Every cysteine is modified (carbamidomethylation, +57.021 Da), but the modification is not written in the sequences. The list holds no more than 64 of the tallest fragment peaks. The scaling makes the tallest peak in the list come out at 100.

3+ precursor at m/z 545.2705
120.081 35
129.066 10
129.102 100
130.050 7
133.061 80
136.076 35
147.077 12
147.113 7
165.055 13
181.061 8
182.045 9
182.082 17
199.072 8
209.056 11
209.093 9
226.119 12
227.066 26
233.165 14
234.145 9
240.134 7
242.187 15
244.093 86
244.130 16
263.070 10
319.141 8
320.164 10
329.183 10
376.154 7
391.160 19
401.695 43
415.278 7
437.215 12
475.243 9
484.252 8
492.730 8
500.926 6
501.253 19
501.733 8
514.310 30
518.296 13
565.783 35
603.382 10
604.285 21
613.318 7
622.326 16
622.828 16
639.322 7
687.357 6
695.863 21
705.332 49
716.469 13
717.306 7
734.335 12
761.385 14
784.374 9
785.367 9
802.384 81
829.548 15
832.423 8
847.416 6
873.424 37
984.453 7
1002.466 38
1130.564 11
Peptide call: DQFLKEAPTERHY (firm, 99%)
Mods: none | Elemental formula: C73H108N20O23 | Calculated mass: 1632.7896 Da | Precursor mass error: +0.0 ppm | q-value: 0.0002 | Organism: Trichoplusia ni | Neutral mass: 1632.790 Da | Order taken from the database: D1-Q2
Identified fragments:
mz,ion
120.081,immonium F
136.076,immonium Y
182.082,y1
227.066,b2-NH3
242.187,int(LK)
244.093,b2
319.141,y2
329.183,int(KEA)
391.160,b3
401.695,y6²⁺
437.215,y7²⁺
475.243,y3
484.252,int(PTER)
492.730,y8-H2O²⁺
501.733,y8²⁺
518.296,int(FLKE)
565.783,y9²⁺
604.285,y4
613.318,y10-H2O²⁺
622.326,y10²⁺
622.828,y10²⁺+i
695.863,y11²⁺
705.332,y5
761.385,b6
784.374,y6-H2O
785.367,y6-NH3
802.384,y6
832.423,b7
873.424,y7
984.453,y8-H2O
1002.466,y8
1130.564,y9

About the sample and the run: The specimen is from Trichoplusia ni. Human UBR4/KCMF1/CALM1 E4 ubiquitin ligase complexes (wild type and deletions of the KCMF1 ZZ-DZB domain, the UBR4 BS2 domain or the UBR4 UBL domain) were purified from insect cells. LC-MS identified insect proteins that copurify with the complexes, looking for proteins lost on domain deletion. Digests with three proteases were used to map the native N-termini of the copurified proteins. Each run is a combined search result covering several complex variants. Recorded for this sample: strain: High Five cells; material: purified recombinant human UBR4/KCMF1/CALM1 complex with copurified insect proteins; extract: HisTrap affinity and size-exclusion purification. Enzyme used for proteolysis: Asp-N. Fragment spectra were generated by HCD and measured on Orbitrap Exploris 480.